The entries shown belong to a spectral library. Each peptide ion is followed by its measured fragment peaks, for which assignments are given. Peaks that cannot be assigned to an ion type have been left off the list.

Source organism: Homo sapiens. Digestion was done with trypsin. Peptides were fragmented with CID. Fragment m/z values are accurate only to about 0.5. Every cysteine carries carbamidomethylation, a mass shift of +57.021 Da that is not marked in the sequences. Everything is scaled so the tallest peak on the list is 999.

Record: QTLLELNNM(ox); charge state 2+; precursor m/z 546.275
m=263.11 h=71 y_2-NH3
m=280.09 h=229 y_2
m=325.25 h=67 b_3-H2O
m=343.30 h=128 b_3
m=377.15 h=190 y_3-NH3
m=394.16 h=897 y_3
m=395.20 h=88 y_3 isotope
m=438.25 h=83 b_4-H2O
m=439.27 h=146 b_4-NH3
m=456.29 h=362 b_4
m=490.22 h=281 y_4-NH3
m=491.32 h=81 y_4-NH3 isotope
m=507.26 h=903 y_4
m=508.26 h=131 y_4 isotope
m=567.33 h=170 b_5-H2O
m=585.36 h=835 b_5
m=586.38 h=154 b_5 isotope
m=618.33 h=62 y_5-H2O
m=619.25 h=130 y_5-NH3
m=636.25 h=412 y_5
m=637.30 h=77 y_5 isotope
m=680.35 h=197 b_6-H2O
m=698.38 h=999 b_6
m=699.40 h=289 b_6 isotope
m=749.42 h=142 y_6
m=794.52 h=82 b_7-H2O
m=812.46 h=279 b_7
m=813.47 h=83 b_7 isotope
m=909.55 h=69 b_8-NH3
m=926.51 h=133 b_8
m=927.57 h=82 b_8 isotope
Chance of being right: 99%

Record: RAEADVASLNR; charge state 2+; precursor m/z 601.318
m=175.19 h=63 y_1
m=357.24 h=122 b_3
m=428.29 h=146 b_4
m=472.32 h=63 y_4-NH3
m=526.30 h=157 b_5-NH3
m=543.33 h=969 b_5
m=544.33 h=241 b_5 isotope
m=560.43 h=65 y_5
m=642.37 h=96 b_6
m=659.45 h=999 y_6
m=660.44 h=338 y_6 isotope
m=713.40 h=113 b_7
m=800.53 h=112 b_8
m=845.56 h=163 y_8
m=846.54 h=72 y_8 isotope
m=913.55 h=98 b_9
m=914.56 h=65 b_9 isotope
m=1027.59 h=177 b_10
m=1045.60 h=157 y_10
m=1046.58 h=82 y_10 isotope
Chance of being right: 99%